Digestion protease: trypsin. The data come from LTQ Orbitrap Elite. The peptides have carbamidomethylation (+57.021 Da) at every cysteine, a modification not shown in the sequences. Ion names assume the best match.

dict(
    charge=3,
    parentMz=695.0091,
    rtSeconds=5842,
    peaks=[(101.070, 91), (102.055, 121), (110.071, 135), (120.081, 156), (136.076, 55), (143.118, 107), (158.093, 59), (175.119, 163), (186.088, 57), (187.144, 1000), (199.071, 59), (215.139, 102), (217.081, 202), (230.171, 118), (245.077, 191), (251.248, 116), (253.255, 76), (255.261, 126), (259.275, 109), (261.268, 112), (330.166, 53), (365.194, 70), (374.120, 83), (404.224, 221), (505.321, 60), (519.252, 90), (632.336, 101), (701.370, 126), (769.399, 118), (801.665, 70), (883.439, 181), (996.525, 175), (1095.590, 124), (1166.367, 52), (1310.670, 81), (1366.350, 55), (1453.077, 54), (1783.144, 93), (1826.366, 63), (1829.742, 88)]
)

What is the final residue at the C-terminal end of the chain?
R, arginine.

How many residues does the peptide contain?
18 residues long.

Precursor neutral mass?
(m/z − 1.00728) × 3 = 2082.005 Da.

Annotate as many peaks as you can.
101.070 is Q immonium; 102.055 is E immonium; 110.071 is H immonium; 158.093 is y1-17; 175.119 is y1; 186.088 is internal-AN; 187.144 is a2; 199.071 is internal-DT-18; 215.139 is b2; 217.081 is internal-DT; 245.077 is internal-DE; 330.166 is b3; 365.194 is internal-LNH; 374.120 is internal-DEE; 404.224 is y3; 519.252 is y4; 632.336 is y5; 769.399 is y6; 883.439 is y7; 996.525 is y8; 1095.590 is y9; 1310.670 is y11

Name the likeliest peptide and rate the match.
TLDEEANNTVLNHIDTQR, confident, 99%